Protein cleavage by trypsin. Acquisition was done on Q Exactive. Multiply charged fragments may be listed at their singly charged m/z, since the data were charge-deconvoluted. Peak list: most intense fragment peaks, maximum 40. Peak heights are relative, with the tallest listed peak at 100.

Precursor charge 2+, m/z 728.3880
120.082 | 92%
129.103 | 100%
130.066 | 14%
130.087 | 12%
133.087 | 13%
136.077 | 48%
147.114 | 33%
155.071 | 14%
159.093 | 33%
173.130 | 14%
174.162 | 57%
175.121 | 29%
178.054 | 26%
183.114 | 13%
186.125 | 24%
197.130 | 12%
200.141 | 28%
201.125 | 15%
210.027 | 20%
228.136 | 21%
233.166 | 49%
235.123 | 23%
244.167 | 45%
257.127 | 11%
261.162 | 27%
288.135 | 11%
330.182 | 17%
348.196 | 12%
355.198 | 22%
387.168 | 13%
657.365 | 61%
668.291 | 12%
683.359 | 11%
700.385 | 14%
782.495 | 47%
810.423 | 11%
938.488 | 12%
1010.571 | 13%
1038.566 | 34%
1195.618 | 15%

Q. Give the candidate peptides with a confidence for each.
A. IFSAVQQFYQPK (99%)

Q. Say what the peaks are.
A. 120.08 (imm. F), 129.10 (y1-H2O), 130.09 (y1-NH3), 136.08 (imm. Y), 147.11 (y1), 233.17 (a2), 244.17 (y2), 261.16 (b2), 330.18 (b3-H2O), 348.20 (b3), 355.20 (y3-NH3), 810.42 (y6), 938.49 (y7), 1195.62 (y10)

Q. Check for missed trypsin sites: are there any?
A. No, none.